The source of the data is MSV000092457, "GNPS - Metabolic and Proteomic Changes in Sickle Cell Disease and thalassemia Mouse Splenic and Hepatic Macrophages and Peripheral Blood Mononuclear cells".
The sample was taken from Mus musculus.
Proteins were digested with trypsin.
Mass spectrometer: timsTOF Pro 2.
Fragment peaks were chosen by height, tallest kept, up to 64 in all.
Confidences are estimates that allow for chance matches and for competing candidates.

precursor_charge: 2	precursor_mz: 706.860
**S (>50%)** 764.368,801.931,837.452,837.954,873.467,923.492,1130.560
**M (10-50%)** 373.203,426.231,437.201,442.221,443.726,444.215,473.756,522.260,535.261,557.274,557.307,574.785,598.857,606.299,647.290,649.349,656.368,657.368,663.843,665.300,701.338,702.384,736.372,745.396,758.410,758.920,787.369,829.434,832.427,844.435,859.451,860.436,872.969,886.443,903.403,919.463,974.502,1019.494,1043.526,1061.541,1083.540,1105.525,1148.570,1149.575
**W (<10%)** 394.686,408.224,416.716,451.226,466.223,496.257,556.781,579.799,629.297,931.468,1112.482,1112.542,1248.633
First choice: ASAPNSHVPLSSVF (prob. 85%) or another sequence or form (prob. 15%)
Elemental formula: C63H97N17O20
Theoretical neutral mass: 1411.7096 Da
Explained intensity: 30%
Bonds covered: 5 of 13
From protein: Eosinophil peroxidase (Epx, P49290)
Cleavage: one end was not made by the enzyme
Order not fixed by the main ion series: A1-H7, P9-L10, V13-F14
Peak identities: b11-H2O^2 522.260 | y10-NH3^2 535.261 | b12^2 574.785 | b7-H2O 647.290 | y6 649.349 | b7 665.300 | a8 736.372 | b8 764.368 | b10 974.502 | b11-H2O 1043.526 | b11 1061.541 | b12-H2O 1130.560 | b12 1148.570 | b12 M+1 1149.575